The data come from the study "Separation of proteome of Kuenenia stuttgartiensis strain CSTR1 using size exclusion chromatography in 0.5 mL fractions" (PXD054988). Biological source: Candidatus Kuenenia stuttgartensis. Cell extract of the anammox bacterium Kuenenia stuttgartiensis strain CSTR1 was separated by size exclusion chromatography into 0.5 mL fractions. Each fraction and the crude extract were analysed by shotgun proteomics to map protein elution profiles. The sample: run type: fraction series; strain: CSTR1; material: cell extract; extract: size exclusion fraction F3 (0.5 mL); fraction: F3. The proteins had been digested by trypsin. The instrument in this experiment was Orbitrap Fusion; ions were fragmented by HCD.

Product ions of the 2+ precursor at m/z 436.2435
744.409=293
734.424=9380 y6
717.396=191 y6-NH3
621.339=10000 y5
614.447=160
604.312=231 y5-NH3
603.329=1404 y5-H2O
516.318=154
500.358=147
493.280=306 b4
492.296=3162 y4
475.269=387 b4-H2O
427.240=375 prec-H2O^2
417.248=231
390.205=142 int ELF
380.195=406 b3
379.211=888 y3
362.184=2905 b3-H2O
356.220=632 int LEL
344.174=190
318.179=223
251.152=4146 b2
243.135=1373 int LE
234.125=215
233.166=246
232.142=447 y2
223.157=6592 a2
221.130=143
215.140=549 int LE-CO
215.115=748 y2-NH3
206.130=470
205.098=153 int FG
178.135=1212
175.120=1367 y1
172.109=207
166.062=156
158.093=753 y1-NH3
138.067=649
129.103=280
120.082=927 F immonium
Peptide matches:
1. HLELFGR (prob. 0.99)
Mods: none; Elemental formula: C40H62N12O10; Calculated mass: 870.4712 Da; Matched intensity: 91%; Bond coverage: 6 of 6; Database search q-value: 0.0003; Precursor neutral mass: 870.472 Da; Residues whose order the peaks leave open: none